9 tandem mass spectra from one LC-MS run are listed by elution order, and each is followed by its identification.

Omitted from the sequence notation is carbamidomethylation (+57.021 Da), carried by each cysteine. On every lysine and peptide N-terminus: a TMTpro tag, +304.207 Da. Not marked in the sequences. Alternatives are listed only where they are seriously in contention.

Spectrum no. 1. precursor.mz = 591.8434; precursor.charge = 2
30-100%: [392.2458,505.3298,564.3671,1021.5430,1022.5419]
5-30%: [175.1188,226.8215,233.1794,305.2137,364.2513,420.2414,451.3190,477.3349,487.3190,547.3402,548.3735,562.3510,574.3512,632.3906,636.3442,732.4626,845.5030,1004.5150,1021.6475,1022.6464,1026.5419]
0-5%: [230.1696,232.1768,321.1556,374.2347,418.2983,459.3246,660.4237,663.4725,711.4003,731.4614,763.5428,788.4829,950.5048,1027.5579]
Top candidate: LELQGYR (fairly confident)
Modifications: only the fixed ones
Matched intensity: 9%
Bonds covered: 6 of 6
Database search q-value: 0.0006
Marked peaks: {"y1": 175.1188, "y5": 636.3442, "b1": 418.2983, "b2": 547.3402, "b3": 660.4237, "b4": 788.4829, "b5": 845.5030, "y2-NH3": 321.1556, "tag ion": 305.2137}

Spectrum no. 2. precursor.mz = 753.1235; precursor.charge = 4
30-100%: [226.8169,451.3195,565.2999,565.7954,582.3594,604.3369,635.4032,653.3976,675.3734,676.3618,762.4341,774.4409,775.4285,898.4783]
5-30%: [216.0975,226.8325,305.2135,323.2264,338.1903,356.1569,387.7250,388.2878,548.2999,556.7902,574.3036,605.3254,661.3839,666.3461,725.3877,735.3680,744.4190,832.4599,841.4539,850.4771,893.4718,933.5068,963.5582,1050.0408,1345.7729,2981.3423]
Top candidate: NGQAVGTNTIGSSEACM[Oxidation]LGGMAMK (fairly confident)
Modifications: oxidation on M17
Matched intensity: 39%
Bonds covered: 8 of 23
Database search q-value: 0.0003
Marked peaks: {"y1": 451.3195, "y2": 582.3594, "y3": 653.3976, "y5": 841.4539, "y6": 898.4783, "b3": 604.3369, "b4": 675.3734, "b5": 774.4409, "tag ion": 305.2135}

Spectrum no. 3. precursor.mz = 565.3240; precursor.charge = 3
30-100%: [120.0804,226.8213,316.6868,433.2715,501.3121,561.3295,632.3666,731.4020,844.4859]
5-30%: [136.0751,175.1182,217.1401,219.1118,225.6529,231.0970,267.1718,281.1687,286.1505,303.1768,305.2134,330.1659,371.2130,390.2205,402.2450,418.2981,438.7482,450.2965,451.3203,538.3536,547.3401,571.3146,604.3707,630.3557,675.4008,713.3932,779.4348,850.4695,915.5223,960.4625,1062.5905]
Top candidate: QQAFALTEVVQR (confident)
Modifications: only the fixed ones
Matched intensity: 67%
Bonds covered: 11 of 11
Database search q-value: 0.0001
Marked peaks: {"y1": 175.1182, "y2": 303.1768, "y3": 402.2450, "y4": 501.3121, "y5": 630.3557, "y6": 731.4020, "y7": 844.4859, "y8": 915.5223, "y9": 1062.5905, "b1": 433.2715, "b2": 561.3295, "b3": 632.3666, "b4": 779.4348, "b5": 850.4695, "y2-NH3": 286.1505, "y6-H2O": 713.3932, "a3": 604.3707, "AF internal": 219.1118, "TE internal": 231.0970, "TEV internal": 330.1659, "Imm-F": 120.0804, "tag ion": 305.2134}

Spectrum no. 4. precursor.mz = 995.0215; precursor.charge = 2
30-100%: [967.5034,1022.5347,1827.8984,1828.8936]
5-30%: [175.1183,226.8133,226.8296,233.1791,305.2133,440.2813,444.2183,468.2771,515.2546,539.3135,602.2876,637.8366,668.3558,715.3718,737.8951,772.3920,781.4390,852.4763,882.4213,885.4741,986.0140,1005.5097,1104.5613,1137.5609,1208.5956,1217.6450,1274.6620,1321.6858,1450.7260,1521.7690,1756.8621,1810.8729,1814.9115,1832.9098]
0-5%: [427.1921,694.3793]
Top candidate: YAEIADHLGLSAPGDR (confident)
Modifications: only the fixed ones
Matched intensity: 68%
Bonds covered: 13 of 15
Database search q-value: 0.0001
Marked peaks: {"y1": 175.1183, "y4": 444.2183, "y5": 515.2546, "y6": 602.2876, "y7": 715.3718, "y8": 772.3920, "y9": 885.4741, "y10": 1022.5347, "y11": 1137.5609, "y12": 1208.5956, "y13": 1321.6858, "y14": 1450.7260, "y15": 1521.7690, "b1": 468.2771, "b2": 539.3135, "b3": 668.3558, "b4": 781.4390, "b5": 852.4763, "b6": 967.5034, "b7": 1104.5613, "b8": 1217.6450, "b9": 1274.6620, "b9++": 637.8366, "b10++": 694.3793, "b11++": 737.8951, "b15": 1814.9115, "y4-NH3": 427.1921, "y10-NH3": 1005.5097, "a1": 440.2813, "prec-H2O++": 986.0140, "tag ion": 305.2133}

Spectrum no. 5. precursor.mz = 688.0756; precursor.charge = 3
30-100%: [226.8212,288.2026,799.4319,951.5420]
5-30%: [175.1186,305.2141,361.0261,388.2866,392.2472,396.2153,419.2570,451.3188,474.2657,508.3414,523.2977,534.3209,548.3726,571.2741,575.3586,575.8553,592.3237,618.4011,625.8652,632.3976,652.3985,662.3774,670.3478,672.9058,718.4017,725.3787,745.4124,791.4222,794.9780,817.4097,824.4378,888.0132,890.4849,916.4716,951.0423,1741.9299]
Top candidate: NALDKIPLDADLR (confident)
Modifications: only the fixed ones
Matched intensity: 38%
Bonds covered: 7 of 12
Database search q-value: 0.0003
Marked peaks: {"y1": 175.1186, "y2": 288.2026, "y4": 474.2657, "y7": 799.4319, "y9++": 672.9058, "b1": 419.2570, "b4": 718.4017, "b5++": 575.8553, "b6++": 632.3976, "b9++": 794.9780, "b11++": 888.0132, "tag ion": 305.2141}

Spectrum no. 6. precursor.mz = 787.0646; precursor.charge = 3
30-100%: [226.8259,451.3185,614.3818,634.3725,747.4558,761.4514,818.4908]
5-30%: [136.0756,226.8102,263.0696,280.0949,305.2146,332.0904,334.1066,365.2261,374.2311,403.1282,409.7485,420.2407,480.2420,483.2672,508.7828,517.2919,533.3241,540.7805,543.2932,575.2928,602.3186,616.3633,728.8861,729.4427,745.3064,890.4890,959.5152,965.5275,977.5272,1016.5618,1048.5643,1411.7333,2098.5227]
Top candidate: DITLAM[Oxidation]DCAASEFYK (confident)
Modifications: oxidation on M6
Matched intensity: 60%
Bonds covered: 12 of 14
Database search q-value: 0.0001
Marked peaks: {"y1": 451.3185, "y2": 614.3818, "y3": 761.4514, "y4": 890.4890, "y5": 977.5272, "y6": 1048.5643, "b1": 420.2407, "b2": 533.3241, "b3": 634.3725, "b4": 747.4558, "b5": 818.4908, "b6": 965.5275, "y5-H2O": 959.5152, "b3-H2O": 616.3633, "b4-H2O": 729.4427, "b7-CH4SO": 1016.5618, "M[Oxidation]D internal": 263.0696, "AM[Oxidation]D internal": 334.1066, "Imm-Y": 136.0756, "tag ion": 305.2146}

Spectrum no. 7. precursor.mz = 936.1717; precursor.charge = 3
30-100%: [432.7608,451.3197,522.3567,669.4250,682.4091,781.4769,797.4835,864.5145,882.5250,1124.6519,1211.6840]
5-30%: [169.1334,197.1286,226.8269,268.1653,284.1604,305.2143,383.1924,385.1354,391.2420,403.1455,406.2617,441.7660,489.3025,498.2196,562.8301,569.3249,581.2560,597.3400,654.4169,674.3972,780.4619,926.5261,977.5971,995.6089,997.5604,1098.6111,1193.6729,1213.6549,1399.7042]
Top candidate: TYLVTLESPVADDTAEQFAK (confident)
Modifications: only the fixed ones
Matched intensity: 85%
Bonds covered: 16 of 19
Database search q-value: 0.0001
Marked peaks: {"y1": 451.3197, "y2": 522.3567, "y3": 669.4250, "y4": 797.4835, "y5": 926.5261, "y6": 997.5604, "y7": 1098.6111, "y10": 1399.7042, "b1": 406.2617, "b2": 569.3249, "b3": 682.4091, "b4": 781.4769, "b5": 882.5250, "b6": 995.6089, "b7": 1124.6519, "b8": 1211.6840, "y4-NH3": 780.4619, "b5-H2O": 864.5145, "b6-H2O": 977.5971, "b8-H2O": 1193.6729, "a3": 654.4169, "PV-CO internal": 169.1334, "PV internal": 197.1286, "PVA internal": 268.1653, "SPV internal": 284.1604, "PVAD internal": 383.1924, "ADDT internal": 403.1455, "PVADD internal": 498.2196, "tag ion": 305.2143}

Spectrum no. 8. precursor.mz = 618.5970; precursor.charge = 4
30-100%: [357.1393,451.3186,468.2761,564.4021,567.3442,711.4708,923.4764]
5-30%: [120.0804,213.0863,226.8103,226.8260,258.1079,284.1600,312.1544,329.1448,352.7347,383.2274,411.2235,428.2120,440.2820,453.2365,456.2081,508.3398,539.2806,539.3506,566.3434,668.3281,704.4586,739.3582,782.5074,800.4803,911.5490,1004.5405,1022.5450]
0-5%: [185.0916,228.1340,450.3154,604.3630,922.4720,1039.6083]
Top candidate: YVPSGDVPDVVQEAFIK (confident)
Modifications: only the fixed ones
Matched intensity: 85%
Bonds covered: 10 of 16
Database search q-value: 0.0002
Marked peaks: {"y1": 451.3186, "y2": 564.4021, "y3": 711.4708, "y4": 782.5074, "y5": 911.5490, "y6": 1039.6083, "b1": 468.2761, "b2": 567.3442, "b6": 923.4764, "b7": 1022.5450, "b7-H2O": 1004.5405, "a1": 440.2820, "a2": 539.3506, "PS internal": 185.0916, "PD internal": 213.0863, "VQ internal": 228.1340, "QE internal": 258.1079, "VPS internal": 284.1600, "DVP internal": 312.1544, "QEA internal": 329.1448, "PSGD internal": 357.1393, "VPDV internal": 411.2235, "VQEA internal": 428.2120, "PSGDV internal": 456.2081, "PDVVQ internal": 539.2806, "Imm-F": 120.0804}

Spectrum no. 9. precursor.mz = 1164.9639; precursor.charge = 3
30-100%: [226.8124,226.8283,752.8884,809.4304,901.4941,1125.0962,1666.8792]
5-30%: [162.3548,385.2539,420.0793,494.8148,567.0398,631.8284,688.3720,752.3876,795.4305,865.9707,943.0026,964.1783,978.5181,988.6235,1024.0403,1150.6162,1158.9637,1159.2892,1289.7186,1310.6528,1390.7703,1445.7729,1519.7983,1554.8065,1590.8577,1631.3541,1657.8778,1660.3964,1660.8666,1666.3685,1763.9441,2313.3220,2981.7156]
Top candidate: IADRMEQNLELLATAETWDNGKPIR (confident)
Modifications: only the fixed ones
Matched intensity: 39%
Bonds covered: 12 of 24
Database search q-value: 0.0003
Marked peaks: {"y3": 385.2539, "y6": 988.6235, "y6++": 494.8148, "y8": 1289.7186, "y9": 1390.7703, "y10": 1519.7983, "y11": 1590.8577, "b8++": 631.8284, "b9++": 688.3720, "b10++": 752.8884, "b11++": 809.4304, "b12++": 865.9707, "b13++": 901.4941, "b22++": 1554.8065, "b14-H2O++": 943.0026, "b15-H2O++": 978.5181, "prec-H2O+++": 1158.9637, "prec-NH3+++": 1159.2892}

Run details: Digestion of the proteins employed trypsin. Tandem mass spectra were obtained on Orbitrap Fusion Lumos.